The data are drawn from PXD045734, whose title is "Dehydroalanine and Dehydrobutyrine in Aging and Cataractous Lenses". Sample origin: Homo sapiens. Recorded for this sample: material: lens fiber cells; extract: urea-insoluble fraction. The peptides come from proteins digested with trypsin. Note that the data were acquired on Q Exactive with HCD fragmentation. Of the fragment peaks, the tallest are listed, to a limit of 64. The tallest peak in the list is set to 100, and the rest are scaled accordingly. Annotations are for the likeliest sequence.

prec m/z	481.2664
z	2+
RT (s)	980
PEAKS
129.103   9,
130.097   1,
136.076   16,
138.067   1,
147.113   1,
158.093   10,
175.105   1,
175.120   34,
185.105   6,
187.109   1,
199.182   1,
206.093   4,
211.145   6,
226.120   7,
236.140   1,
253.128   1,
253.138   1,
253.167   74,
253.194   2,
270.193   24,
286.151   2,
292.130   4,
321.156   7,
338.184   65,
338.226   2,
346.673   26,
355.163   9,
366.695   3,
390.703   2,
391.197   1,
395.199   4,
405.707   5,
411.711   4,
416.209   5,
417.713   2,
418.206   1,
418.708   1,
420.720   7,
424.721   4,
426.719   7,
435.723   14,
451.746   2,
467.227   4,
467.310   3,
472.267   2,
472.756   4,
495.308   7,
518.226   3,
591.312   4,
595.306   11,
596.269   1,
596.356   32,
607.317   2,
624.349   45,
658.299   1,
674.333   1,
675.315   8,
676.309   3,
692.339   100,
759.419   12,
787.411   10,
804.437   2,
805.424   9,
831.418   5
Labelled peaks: [(175.12, "y1 +R"), (338.18, "y2 +Y"), (467.23, "y3 +E"), (692.34, "y5 +PQ"), (346.67, "y5^2+"), (424.72, "y6^2+ +R"), (270.19, "b2 +LR"), (495.31, "b4 +PQ"), (624.35, "b5 +E"), (787.41, "b6 +Y"), (158.09, "y1-NH3"), (321.16, "y2-NH3"), (674.33, "y5-H2O"), (675.32, "y5-NH3"), (831.42, "y6-NH3"), (416.21, "y6-NH3^2+"), (253.17, "b2-NH3"), (607.32, "b5-NH3"), (467.31, "a4"), (596.36, "a5"), (759.42, "a6"), (472.76, "precursor-NH3^2+"), (226.12, "internal PQ"), (355.16, "internal PQE"), (518.23, "internal PQEY"), (136.08, "Imm-Y")]
Likeliest peptide: LRPQEYR [fairly confident]
Chemical formula: C42H68N14O12
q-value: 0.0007
From protein: Gamma-crystallin C (CRYGC, P07315)
Protein's organism: Homo sapiens
Precursor neutral mass: 960.518 Da